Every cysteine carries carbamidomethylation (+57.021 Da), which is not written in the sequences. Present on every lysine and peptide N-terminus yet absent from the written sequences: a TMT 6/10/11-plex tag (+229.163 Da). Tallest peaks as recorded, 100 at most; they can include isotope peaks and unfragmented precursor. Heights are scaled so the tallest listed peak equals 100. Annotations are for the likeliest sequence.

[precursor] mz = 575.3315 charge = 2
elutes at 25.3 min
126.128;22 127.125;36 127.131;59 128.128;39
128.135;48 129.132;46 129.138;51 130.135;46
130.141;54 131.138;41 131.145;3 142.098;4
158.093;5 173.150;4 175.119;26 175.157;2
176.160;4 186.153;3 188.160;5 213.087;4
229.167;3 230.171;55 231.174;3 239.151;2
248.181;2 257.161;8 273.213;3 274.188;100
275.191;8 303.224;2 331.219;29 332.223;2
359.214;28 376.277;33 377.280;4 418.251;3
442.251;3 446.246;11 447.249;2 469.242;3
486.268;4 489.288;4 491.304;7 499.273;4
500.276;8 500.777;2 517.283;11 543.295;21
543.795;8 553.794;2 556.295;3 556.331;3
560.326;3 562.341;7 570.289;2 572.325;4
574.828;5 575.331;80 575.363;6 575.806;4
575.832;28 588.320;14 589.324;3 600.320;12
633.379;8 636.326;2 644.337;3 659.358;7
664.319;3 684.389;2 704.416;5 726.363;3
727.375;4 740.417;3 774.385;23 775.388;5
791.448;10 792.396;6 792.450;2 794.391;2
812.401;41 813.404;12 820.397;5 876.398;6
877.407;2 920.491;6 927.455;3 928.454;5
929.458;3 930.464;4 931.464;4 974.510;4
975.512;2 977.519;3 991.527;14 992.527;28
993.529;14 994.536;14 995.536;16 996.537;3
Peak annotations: [(376.277, "y1 +K"), (491.304, "y2 +D"), (562.341, "y3 +A"), (633.379, "y4 +A"), (704.416, "y5 +A"), (791.448, "y6 +S"), (359.214, "b1 +E"), (446.246, "b2 +S"), (517.283, "b3 +A"), (588.320, "b4 +A"), (659.358, "b5 +A"), (774.385, "b6 +D"), (499.273, "b3-H2O"), (331.219, "a1"), (418.251, "a2"), (489.288, "a3"), (560.326, "a4"), (575.331, "prec++"), (230.171, "whole tag"), (126.128, "reporter"), (127.125, "reporter"), (127.131, "reporter"), (128.128, "reporter"), (128.135, "reporter"), (129.132, "reporter"), (129.138, "reporter"), (130.135, "reporter"), (130.141, "reporter"), (131.138, "reporter"), (131.145, "reporter"), (231.174, "whole tag M+1"), (332.223, "a1 M+1"), (377.280, "y1 M+1"), (447.249, "b2 M+1"), (575.832, "prec++ M+1"), (589.324, "b4 M+1"), (775.388, "b6 M+1"), (792.450, "y6 M+1")]
Top hit: ESAAADK (almost certain)
Modified residues: only the fixed ones | Molecular formula: C43[13C]8H86N10[15N]2O17 | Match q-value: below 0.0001 | Source protein: NADH dehydrogenase [ubiquinone] iron-sulfur protein 3, mitochondrial (Ndufs3, Q9DCT2) | Protein positions: 36-42 | Species: Mus musculus | Observed mass: 1148.648 Da | Order not fixed by the main ion series: none
Likely interfering peptide: EM(+15.99)GTPDVR (2+, m/z 575.29): y1 175.119, y2 274.188, y4 486.268, y6 644.337, b4 664.319, b6 876.398

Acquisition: Organism: Mus musculus. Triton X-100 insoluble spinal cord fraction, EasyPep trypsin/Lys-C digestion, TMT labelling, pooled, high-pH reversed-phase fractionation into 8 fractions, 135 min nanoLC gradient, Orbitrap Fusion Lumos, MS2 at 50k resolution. The sample: material: spinal cord, Triton X-100 insoluble fraction; extract: 0.5% Triton X-100 insoluble fraction. The enzyme used for digestion was trypsin. Acquisition was done on Orbitrap Fusion Lumos.